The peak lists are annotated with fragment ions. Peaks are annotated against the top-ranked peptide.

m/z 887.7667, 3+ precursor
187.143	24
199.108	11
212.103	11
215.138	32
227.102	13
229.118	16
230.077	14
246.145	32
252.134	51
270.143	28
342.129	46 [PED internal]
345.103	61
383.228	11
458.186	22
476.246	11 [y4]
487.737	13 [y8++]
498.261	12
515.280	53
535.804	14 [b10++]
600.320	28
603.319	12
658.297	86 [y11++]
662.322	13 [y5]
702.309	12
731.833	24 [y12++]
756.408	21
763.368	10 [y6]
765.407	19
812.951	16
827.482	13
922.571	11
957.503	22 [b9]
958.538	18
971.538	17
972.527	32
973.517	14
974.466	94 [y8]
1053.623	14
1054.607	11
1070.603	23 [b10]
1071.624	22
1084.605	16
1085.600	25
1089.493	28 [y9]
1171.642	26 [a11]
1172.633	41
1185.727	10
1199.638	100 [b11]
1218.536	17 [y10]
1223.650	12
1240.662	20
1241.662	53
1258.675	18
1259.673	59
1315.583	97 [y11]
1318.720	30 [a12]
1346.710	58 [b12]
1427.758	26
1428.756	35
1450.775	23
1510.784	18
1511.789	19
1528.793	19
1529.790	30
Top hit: GDTVARPLFLEFPEDPNTWSVDR
Match confidence: 0.99
Modified residues: none
Molecular formula: C120H177N31O38
Theoretical neutral mass: 2660.2871 Da
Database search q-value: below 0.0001
Measured neutral mass: 2660.278 Da
Residues whose order the peaks leave open: G1-F9, P16-N17, S20-R23

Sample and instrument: The sample comes from Cricetulus griseus. The sample: strain: CHO-K1 (monoclonal antibody producing); material: cells; medium: SFM-II; treatment: temperature shift to 31 °C. enzyme=trypsin. Instrument = Orbitrap Eclipse; fragmentation = HCD.